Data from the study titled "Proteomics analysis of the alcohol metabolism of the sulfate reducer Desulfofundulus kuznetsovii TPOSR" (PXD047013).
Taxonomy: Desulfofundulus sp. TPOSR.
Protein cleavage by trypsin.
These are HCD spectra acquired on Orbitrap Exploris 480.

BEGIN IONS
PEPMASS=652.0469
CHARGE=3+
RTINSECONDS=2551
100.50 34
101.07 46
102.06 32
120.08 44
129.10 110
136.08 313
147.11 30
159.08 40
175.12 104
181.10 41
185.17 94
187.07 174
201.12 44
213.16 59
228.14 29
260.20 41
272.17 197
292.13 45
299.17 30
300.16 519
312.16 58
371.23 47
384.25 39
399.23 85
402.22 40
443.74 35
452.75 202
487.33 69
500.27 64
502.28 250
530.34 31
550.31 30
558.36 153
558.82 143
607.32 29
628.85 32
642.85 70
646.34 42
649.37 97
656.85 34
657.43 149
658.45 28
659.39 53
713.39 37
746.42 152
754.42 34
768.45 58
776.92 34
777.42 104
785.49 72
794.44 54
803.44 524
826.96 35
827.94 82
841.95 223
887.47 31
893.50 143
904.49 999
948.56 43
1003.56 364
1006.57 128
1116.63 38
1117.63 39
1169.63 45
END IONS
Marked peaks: 136.08 = Imm-Y, 558.36 = y6, 746.42 = b7, 657.43 = y7, 893.50 = b8, 1006.57 = b9, 129.10 = y1-H2O, 777.42 = y14-H2O(2+), 649.37 = b6, 185.17 = a2, 785.49 = y8, 487.33 = y5, 213.16 = b2, 768.45 = y8-NH3, 101.07 = Imm-Q, 1169.63 = b10, 120.08 = Imm-F, 948.56 = y9, 260.20 = y2, 102.06 = Imm-E, 299.17 = internal QVA, 147.11 = y1, 228.14 = internal VAG
Best candidate: VLGLHEPFLYQVAGAVIK
Estimated probability: 99%
Modifications: none | Molecular formula: C94H148N22O23 | Calculated mass: 1953.1088 Da | Precursor mass error: +5.2 ppm | Matched intensity: 29% | Backbone bonds with an ion: 11 of 17 | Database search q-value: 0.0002 | Protein: Alanine--tRNA ligase (alaS, A0A1M6ID53) | Position in protein: 312-329 | Stretches of unproven order: V1-L2, G3-E6, G14-V16